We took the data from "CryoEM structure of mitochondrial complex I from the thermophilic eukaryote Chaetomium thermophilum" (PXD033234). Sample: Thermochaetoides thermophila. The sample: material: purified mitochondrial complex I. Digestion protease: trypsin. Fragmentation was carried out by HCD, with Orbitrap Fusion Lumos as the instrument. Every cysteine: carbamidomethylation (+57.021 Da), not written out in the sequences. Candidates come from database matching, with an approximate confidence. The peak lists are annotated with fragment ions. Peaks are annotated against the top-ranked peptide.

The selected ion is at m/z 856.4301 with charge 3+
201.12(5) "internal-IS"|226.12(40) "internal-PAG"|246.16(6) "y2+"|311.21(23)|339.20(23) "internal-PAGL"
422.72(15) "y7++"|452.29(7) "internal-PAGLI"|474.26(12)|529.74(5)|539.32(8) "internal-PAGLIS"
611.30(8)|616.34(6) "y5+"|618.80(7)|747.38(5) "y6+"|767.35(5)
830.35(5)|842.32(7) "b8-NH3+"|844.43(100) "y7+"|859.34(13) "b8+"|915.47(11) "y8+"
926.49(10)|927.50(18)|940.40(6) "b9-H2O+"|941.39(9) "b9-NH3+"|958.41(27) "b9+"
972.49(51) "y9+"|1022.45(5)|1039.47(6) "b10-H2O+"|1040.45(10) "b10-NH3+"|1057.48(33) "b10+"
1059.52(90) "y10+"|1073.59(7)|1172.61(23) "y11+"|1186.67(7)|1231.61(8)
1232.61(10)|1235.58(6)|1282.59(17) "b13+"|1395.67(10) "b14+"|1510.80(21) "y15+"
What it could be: {"VQDGSEENVVPAGLISGAPMELQAR": 0.99}
Elemental formula: C108H179N31O39S
Matched intensity: 80%
Bond coverage: 12 of 24
Taxon: Chaetomium thermophilum
Observed mass: 2566.268 Da
Order not fixed by the main ion series: V1-N8, P11-G13, E21-Q23, A24-R25